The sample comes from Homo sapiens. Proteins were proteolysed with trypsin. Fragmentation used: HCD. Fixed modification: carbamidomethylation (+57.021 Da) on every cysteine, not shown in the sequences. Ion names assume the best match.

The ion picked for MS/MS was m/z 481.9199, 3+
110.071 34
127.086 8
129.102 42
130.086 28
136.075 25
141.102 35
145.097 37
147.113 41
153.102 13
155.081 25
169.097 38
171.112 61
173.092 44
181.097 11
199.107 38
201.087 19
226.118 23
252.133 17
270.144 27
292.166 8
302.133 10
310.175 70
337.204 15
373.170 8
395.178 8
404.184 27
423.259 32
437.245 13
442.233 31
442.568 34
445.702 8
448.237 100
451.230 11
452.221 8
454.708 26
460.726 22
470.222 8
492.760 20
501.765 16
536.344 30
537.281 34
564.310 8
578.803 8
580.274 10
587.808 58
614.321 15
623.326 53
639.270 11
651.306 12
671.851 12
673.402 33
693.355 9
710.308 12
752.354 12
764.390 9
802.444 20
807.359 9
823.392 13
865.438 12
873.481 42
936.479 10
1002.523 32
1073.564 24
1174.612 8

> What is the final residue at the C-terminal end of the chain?
Lysine (K)

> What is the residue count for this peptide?
13 residues.

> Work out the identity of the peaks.
147.113: y1+ +K, 310.175: y2+ +Y, 423.259: y3+ +I, 536.344: y4+ +I, 673.402: y5+ +H, 337.204: y5++, 802.444: y6+ +Q[Deamidated], 873.481: y7+ +A, 437.245: y7++, 1002.523: y8+ +E, 501.765: y8++, 1073.564: y9+ +A, 537.281: y9++, 1174.612: y10+ +T, 587.808: y10++, 623.326: y11++ +A, 671.851: y12++ +P, 448.237: y12+++, 199.107: b2+ +TP, 270.144: b3+ +A, 442.233: b5+ +TA, 454.708: b9++, 129.102: y1-H2O+, 130.086: y1-NH3+, 292.166: y2-H2O+, 492.760: y8-H2O++, 578.803: y10-H2O++, 614.321: y11-H2O++, 181.097: b2-H2O+, 252.133: b3-H2O+, 445.702: b9-H2O++, 171.112: a2+, 141.102: PA-CO internal, 145.097: AT-CO internal, 155.081: AT-H2O internal, 169.097: PA internal, 173.092: AT internal, 201.087: AE internal, 302.133: TAE internal, 373.170: ATAE internal, 451.230: AQ[Deamidated]HI internal, 470.222: PATAE internal, 110.071: H immonium, 136.075: Y immonium

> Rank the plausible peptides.
TPATAEAQ[Deamidated]HIIYK, confident